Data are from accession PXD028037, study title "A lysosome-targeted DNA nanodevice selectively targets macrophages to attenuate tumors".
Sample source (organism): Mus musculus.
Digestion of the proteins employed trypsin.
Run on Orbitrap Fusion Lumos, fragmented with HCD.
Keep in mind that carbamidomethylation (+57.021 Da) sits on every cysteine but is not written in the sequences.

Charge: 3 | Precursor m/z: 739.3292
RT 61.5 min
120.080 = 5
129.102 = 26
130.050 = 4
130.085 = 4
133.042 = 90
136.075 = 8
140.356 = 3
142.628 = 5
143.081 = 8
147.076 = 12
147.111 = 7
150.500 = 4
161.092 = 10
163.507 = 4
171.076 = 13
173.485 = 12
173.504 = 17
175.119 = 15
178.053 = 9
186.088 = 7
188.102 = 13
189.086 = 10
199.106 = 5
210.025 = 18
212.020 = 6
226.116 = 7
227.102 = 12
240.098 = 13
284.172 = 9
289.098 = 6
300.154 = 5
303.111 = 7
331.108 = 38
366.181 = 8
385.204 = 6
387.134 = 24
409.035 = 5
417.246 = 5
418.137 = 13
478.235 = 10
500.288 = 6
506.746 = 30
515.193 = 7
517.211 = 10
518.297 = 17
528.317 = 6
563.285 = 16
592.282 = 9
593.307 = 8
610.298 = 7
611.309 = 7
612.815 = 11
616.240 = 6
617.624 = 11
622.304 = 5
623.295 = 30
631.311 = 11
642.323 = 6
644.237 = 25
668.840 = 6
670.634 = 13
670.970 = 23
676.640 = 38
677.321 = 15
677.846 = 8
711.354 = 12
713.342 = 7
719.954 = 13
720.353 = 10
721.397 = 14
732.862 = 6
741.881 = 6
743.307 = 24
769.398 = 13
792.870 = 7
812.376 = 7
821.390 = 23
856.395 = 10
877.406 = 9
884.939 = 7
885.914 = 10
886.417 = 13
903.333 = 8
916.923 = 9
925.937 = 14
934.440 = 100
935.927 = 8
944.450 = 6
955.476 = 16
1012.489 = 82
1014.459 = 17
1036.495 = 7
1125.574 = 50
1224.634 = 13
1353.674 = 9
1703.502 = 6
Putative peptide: STCPECQEVIGGENHTLER
Posterior probability: 99%
Not ruled out: none close
Formula: C88H142N28O35S2
Calculated monoisotopic mass: 2214.9634 Da
Explained intensity: 63%
Bonds covered: 13 of 18
Precursor neutral mass: 2214.966 Da
Order not shown by the fragments: S1-T2, C6-Q7, G12-E13, N14-H15, L17-E18
Matched peaks: 175.12 = y1, 417.25 = y3, 518.30 = y4, 769.40 = y6, 385.20 = y6(2+), 955.48 = y8, 478.24 = y8(2+), 1012.49 = y9, 506.75 = y9(2+), 1125.57 = y10, 563.29 = y10(2+), 1224.63 = y11, 612.82 = y11(2+), 1353.67 = y12, 821.39 = y14(2+), 885.91 = y15(2+), 934.44 = y16(2+), 623.30 = y16(3+), 1014.46 = y17(2+), 676.64 = y17(3+), 189.09 = b2, 500.29 = y4-H2O, 668.84 = y12-NH3(2+), 732.86 = y13-NH3(2+), 812.38 = y14-H2O(2+), 877.41 = y15-NH3(2+), 925.94 = y16-NH3(2+), 171.08 = b2-H2O, 331.11 = b3-H2O, 161.09 = a2, 199.11 = internal-PE-CO, 227.10 = internal-PE, 289.10 = internal-CQ, 387.13 = internal-CPE, 515.19 = internal-PECQ, 517.21 = internal-CQEV, 644.24 = internal-PECQE, 743.31 = internal-PECQEV, 133.04 = Imm-C(cam), 886.42 = y15(2+) 13C